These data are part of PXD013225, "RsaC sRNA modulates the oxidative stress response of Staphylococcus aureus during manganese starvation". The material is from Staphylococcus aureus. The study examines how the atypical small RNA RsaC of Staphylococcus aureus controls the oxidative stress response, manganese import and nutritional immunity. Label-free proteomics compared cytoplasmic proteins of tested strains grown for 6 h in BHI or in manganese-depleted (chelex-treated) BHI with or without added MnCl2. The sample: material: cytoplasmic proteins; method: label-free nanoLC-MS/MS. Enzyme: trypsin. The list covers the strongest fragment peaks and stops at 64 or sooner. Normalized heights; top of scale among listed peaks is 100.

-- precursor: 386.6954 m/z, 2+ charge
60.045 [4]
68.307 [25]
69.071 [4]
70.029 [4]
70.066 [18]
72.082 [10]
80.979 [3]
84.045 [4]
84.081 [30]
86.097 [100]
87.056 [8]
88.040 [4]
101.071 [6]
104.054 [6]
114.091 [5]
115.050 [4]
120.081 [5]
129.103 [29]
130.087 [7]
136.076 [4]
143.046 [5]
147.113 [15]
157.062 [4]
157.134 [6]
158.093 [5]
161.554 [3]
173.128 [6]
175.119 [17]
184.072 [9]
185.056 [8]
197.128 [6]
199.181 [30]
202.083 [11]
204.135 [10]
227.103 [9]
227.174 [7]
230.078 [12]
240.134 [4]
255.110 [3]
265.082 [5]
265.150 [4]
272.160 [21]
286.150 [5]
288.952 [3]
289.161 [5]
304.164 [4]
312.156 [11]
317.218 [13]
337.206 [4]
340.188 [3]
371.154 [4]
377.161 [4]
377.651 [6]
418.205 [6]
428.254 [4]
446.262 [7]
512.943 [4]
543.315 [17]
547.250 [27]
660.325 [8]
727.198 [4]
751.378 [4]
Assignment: NDPELGK 99%
Mods: none
Elemental formula: C32H53N9O13
Precursor mass error: -0.0 ppm
Explained intensity: 50%
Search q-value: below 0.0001
Order taken from the database: N1-D2
Labelled peaks: 86.097 immonium L/I; 84.081 immonium K-NH3; 129.103 y1-H2O; 272.160 y5^2; 70.066 immonium P; 543.315 y5; 147.113 y1; 317.218 y3; 230.078 b2; 202.083 a2; 204.135 y2; 87.056 a1; 130.087 y1-NH3; 446.262 y4; 428.254 y4-H2O; 88.040 immonium D; 84.045 immonium E-H2O; 340.188 int. PEL